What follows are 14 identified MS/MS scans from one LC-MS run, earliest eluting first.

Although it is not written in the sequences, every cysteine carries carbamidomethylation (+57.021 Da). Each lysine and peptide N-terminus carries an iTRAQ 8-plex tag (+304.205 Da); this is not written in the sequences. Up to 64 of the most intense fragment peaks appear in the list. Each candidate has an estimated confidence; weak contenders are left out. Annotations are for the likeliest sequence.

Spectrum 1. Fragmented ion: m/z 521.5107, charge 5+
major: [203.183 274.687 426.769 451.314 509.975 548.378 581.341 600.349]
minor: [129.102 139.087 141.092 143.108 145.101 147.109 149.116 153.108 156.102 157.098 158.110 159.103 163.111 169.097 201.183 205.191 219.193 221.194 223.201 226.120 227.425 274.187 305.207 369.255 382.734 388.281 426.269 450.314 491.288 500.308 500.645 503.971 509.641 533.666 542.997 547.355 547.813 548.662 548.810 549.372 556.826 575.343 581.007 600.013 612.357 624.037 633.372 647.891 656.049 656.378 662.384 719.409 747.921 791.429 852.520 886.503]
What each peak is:
ion	m/z
GV-CO internal	129.102
GV internal	157.098
AP internal	169.097
y2++	274.687
b1++	369.255
b2++	426.769
y1	451.314
b3++	491.288
b5+++	509.975
b6+++	542.997
b7+++	581.341
b8+++	600.349
b9+++	633.372
b10+++	662.384
b2	852.520
First choice: KDENKVDGVSAPK
Probability: 95%

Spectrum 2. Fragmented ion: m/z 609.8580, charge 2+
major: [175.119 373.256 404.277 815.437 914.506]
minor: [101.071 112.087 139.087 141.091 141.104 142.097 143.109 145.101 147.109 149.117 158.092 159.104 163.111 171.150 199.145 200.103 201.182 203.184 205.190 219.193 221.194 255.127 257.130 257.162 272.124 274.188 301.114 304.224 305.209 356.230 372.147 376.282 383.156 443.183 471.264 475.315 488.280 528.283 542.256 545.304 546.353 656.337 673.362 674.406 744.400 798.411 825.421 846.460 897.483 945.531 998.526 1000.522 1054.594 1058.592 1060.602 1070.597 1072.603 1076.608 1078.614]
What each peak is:
ion	m/z
immonium Q	101.071
immonium R-NH3	112.087
y1-NH3	158.092
VV-CO internal	171.150
y1	175.119
VV internal	199.145
AQ internal	200.103
y2-NH3	257.162
GDV internal	272.124
y2	274.188
QGD internal	301.114
y3-NH3	356.230
y3	373.256
a1	376.282
b1	404.277
b2	475.315
y4	488.280
y5-NH3	528.283
y5	545.304
b3	546.353
y6-NH3	656.337
y6	673.362
b4	674.406
y7	744.400
y8-NH3	798.411
y8	815.437
b6	846.460
b7	945.531
First choice: VAAQGDVVR
Probability: 99%

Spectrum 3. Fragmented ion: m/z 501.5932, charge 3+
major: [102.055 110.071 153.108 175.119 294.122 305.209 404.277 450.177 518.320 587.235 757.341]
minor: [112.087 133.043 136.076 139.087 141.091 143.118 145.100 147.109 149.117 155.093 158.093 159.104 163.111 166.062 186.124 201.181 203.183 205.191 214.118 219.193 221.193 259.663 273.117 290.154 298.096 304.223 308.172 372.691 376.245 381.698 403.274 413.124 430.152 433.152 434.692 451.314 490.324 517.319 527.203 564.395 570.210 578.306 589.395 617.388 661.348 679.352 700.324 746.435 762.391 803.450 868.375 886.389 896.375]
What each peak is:
ion	m/z
immonium E	102.055
immonium H	110.071
immonium R-NH3	112.087
immonium C(cam)	133.043
y1-NH3	158.093
y1	175.119
NV-CO internal	186.124
NV internal	214.118
y2-NH3	273.117
y4++	294.122
HC internal	298.096
GIH internal	308.172
b1	404.277
HCD internal	413.124
y3-NH3	433.152
y7-H2O++	434.692
y3	450.177
a2	490.324
b2	518.320
y4-NH3	570.210
y4	587.235
a3	589.395
b3	617.388
y5	700.324
b4	746.435
y6	757.341
b5	803.450
y7-H2O	868.375
y7	886.389
First choice: VNVEGIHCDR
Probability: 99%

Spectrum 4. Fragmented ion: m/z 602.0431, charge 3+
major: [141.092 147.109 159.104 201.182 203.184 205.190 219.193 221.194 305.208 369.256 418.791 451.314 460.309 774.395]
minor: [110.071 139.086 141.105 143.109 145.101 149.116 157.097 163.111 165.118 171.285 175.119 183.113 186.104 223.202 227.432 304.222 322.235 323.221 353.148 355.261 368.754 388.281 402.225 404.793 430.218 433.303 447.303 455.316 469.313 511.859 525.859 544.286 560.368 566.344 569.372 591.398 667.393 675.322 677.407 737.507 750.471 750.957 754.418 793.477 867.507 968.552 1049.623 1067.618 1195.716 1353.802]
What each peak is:
ion	m/z
intact tag	305.208
b1++	369.256
b2++	418.791
y1-H2O	433.303
y1	451.314
b3-H2O++	460.309
b3++	469.313
b4++	525.859
b5-H2O++	560.368
y2	566.344
b5++	569.372
y3	667.393
b7++	677.407
b1	737.507
y4	754.418
y5	867.507
y6	968.552
y7-H2O	1049.623
y7	1067.618
b7	1353.802
First choice: KVTLSTDK
Probability: 99%

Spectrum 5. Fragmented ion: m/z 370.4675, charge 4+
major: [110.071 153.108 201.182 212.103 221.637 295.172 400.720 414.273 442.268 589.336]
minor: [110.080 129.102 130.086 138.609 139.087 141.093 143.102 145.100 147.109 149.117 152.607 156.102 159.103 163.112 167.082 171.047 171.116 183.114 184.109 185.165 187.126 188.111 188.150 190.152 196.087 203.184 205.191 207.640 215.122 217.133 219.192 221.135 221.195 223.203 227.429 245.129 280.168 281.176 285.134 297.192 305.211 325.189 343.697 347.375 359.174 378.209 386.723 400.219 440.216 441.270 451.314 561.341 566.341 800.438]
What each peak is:
ion	m/z
immonium H	110.071
PN internal	212.103
FP-CO internal	217.133
b1++	221.637
FP internal	245.129
b2++	295.172
intact tag	305.211
b3++	343.697
b4++	400.720
a1	414.273
b1	442.268
y1	451.314
a2	561.341
y2	566.341
b2	589.336
b4	800.438
First choice: HFPNIDK
Probability: 98%

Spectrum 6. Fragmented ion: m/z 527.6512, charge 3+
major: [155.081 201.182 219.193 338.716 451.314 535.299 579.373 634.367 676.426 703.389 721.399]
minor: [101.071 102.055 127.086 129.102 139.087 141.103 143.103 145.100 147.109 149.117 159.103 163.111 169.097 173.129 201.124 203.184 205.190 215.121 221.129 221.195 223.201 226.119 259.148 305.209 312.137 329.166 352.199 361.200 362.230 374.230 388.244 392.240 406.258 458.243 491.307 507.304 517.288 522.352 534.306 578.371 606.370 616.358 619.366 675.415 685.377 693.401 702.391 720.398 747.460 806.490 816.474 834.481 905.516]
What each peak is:
ion	m/z
immonium E	102.055
PG-CO internal	127.086
PG internal	155.081
AP internal	169.097
APG internal	226.119
intact tag	305.209
y4++	338.716
y5++	374.230
b1	406.258
y1	451.314
a2	507.304
b2-H2O	517.288
y2	522.352
b2	535.299
y3	579.373
a3	606.370
b3-H2O	616.358
b3	634.367
y4	676.426
a4	693.401
b4-H2O	703.389
b4	721.399
y5	747.460
a5	806.490
b5-H2O	816.474
b5	834.481
b6	905.516
First choice: TEVSIAPGAK
Probability: 99%

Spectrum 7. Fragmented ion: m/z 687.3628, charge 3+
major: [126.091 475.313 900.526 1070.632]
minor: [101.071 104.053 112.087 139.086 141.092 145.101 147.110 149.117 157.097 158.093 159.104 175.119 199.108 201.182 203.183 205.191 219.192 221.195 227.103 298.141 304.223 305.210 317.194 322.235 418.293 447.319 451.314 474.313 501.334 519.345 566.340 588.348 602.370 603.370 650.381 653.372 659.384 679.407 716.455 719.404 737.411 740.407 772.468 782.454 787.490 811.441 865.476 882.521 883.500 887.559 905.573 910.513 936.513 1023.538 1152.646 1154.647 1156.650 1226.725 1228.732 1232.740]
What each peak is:
ion	m/z
immonium Q	101.071
immonium M	104.053
intact tag	305.210
b1	418.293
y1	451.314
b2-H2O	501.334
b2	519.345
y2	566.340
b3	650.381
y3	653.372
b4-H2O	719.404
b4	737.411
y4	740.407
y5	811.441
b5	865.476
b6	936.513
b7	1023.538
First choice: LTMSQASPEASSDK
Probability: 90%

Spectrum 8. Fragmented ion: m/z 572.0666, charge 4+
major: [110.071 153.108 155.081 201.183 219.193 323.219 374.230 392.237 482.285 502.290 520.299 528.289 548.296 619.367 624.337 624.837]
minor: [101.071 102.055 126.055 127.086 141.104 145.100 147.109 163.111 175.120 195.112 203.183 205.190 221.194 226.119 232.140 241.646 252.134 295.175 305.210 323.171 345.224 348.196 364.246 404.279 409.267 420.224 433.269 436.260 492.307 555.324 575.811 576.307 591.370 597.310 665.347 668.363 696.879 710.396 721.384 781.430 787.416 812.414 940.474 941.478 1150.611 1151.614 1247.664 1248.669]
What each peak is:
ion	m/z
immonium Q	101.071
immonium H	110.071
y1	175.120
GPA internal	226.119
PPG internal	252.134
intact tag	305.210
PGPA internal	323.171
a1	364.246
PPGPA internal	420.224
a2	492.307
b2-H2O	502.290
b2	520.299
y5	528.289
y10++	575.811
y10++ isotope	576.307
a3	591.370
b3	619.367
y11++	624.337
y6	665.347
y7	812.414
y8	940.474
y8 isotope	941.478
y10	1150.611
y10 isotope	1151.614
y11	1247.664
First choice: SQVPPGPAPPLQFHPQGAR
Probability: 99%

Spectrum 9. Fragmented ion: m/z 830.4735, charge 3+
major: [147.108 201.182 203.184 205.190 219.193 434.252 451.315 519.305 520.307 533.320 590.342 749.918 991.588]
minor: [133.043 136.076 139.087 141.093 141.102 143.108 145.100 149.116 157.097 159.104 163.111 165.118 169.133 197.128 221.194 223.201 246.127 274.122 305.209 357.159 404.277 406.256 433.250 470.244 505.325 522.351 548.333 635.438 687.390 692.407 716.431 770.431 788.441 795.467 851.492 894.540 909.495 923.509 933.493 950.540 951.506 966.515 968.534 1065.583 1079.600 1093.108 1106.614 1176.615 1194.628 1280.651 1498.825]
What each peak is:
ion	m/z
immonium C(cam)	133.043
immonium Y	136.076
VG internal	157.097
PV-CO internal	169.133
PV internal	197.128
CL-CO internal	246.127
CL internal	274.122
intact tag	305.209
PVC internal	357.159
a1	406.256
b1	434.252
y1	451.315
PVCL internal	470.244
a2	505.325
y2	522.351
b2	533.320
KD internal	548.333
b3	590.342
y3	635.438
b4	687.390
b7++	692.407
b8++	749.918
b5-H2O	770.431
b5	788.441
y4	795.467
y9++	851.492
y5	894.540
PTYKD internal	909.495
a6	923.509
b6-H2O	933.493
y11++	950.540
b6	951.506
y6	991.588
y7	1106.614
b8	1498.825
First choice: EVGPTYKDPVCLAK
Probability: 99%

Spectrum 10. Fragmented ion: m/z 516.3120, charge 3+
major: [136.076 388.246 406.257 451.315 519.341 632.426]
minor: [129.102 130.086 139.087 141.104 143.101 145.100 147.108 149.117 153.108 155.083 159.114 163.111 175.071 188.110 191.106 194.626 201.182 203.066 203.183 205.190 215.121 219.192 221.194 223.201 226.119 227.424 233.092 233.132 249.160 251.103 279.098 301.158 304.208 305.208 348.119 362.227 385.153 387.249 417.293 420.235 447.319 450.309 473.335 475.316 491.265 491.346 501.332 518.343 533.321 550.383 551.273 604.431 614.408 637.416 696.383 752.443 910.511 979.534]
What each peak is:
ion	m/z
immonium Y	136.076
intact tag	305.208
b1	420.235
y1	451.315
b2	533.321
y2	550.383
y3	637.416
b3	696.383
b5	910.511
b6-H2O	979.534
First choice: DLYITSVK
Probability: 98%

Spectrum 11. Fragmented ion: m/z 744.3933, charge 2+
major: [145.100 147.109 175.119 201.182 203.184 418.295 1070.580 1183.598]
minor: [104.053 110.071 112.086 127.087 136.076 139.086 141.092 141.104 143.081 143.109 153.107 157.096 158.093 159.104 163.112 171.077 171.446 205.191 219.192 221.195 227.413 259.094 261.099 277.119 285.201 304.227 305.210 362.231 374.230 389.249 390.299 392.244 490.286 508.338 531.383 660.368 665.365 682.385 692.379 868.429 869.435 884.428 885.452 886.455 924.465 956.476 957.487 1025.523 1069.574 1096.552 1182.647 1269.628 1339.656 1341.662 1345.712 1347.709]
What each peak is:
ion	m/z
immonium M	104.053
immonium R-NH3	112.086
y1-NH3	158.093
y1	175.119
y3	389.249
b1	392.244
y5	665.365
b4	692.379
y7	924.465
y8	1025.523
y9	1096.552
First choice: SATQMFELTR
Probability: 90%

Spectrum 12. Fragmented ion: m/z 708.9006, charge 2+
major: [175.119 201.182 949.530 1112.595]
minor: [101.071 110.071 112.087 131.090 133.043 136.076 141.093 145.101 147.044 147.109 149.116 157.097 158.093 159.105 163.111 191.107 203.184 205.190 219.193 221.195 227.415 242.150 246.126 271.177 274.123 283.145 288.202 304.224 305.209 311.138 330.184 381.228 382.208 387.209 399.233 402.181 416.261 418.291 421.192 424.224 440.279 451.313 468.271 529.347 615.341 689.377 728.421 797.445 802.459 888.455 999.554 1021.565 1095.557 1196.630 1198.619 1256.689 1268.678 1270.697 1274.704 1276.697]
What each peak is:
ion	m/z
immonium Q	101.071
immonium R-NH3	112.087
immonium C(cam)	133.043
immonium Y	136.076
y1-NH3	158.093
y1	175.119
LQ internal	242.150
LC-CO internal	246.126
y2-NH3	271.177
LC internal	274.123
y2	288.202
y3-NH3	399.233
CLQ internal	402.181
y3	416.261
FLC internal	421.192
a1	440.279
b1	468.271
y4	529.347
b2	615.341
y5	689.377
b3	728.421
y6	802.459
b4	888.455
y7	949.530
First choice: YFLCLQLR
Probability: 99%

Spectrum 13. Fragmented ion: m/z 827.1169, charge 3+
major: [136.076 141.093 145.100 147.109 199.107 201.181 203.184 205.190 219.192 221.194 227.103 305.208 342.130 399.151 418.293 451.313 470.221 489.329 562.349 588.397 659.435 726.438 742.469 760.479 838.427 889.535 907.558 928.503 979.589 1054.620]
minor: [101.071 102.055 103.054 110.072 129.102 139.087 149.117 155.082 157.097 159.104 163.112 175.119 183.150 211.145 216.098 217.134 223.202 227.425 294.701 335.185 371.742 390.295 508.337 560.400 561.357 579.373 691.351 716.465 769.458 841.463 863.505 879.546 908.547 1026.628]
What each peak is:
ion	m/z
immonium Q	101.071
immonium E	102.055
GV-CO internal	129.102
GV internal	157.097
PE-CO internal	199.107
PE internal	227.103
intact tag	305.208
a1	390.295
b1	418.293
y1	451.313
b2	489.329
a3	560.400
y2-H2O	561.357
y2-NH3	562.349
y2	579.373
b3	588.397
b4	659.435
y3	726.438
b5-H2O	742.469
b5	760.479
y4	841.463
b6-H2O	889.535
b6	907.558
y5	928.503
b7	1054.620
First choice: IAVATFFPEDGVSDFQK
Probability: 99%

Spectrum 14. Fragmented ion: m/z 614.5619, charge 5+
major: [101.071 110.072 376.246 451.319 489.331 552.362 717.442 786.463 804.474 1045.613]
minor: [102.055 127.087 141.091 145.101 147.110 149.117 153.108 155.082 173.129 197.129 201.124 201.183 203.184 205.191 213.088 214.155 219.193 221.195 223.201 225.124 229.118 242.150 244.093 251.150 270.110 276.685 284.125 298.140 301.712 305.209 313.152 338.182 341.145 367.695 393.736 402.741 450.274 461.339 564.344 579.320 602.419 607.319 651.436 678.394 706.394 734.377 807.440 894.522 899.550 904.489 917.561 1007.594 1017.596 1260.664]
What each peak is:
ion	m/z
immonium Q	101.071
immonium E	102.055
immonium H	110.072
GP-CO internal	127.087
GP internal	155.082
SL-CO internal	173.129
SL internal	201.124
PD internal	213.088
LQ-CO internal	214.155
LD internal	229.118
LQ internal	242.150
NE internal	244.093
HL internal	251.150
y2++	276.685
PDA internal	284.125
intact tag	305.209
TVH internal	338.182
GPDA internal	341.145
b1	376.246
y1	451.319
a2	461.339
b2	489.331
y2	552.362
b3	602.419
y3	651.436
b4	717.442
b5-H2O	786.463
b5	804.474
y5	894.522
b6-H2O	899.550
b6	917.561
y6	1007.594
b7	1045.613
First choice: ALLDSLQLGPDALTVHLLNEVTK
Probability: 99%

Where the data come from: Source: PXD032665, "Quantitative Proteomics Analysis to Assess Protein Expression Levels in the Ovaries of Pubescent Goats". The analysed material came from Capra hircus. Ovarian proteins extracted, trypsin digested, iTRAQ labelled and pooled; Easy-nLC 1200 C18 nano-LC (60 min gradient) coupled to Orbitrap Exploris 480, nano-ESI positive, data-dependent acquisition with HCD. Conditions of this sample: strain: Anhui white goat; material: ovary; itraq mix: prepubertal and pubertal ovaries. The digestion used trypsin.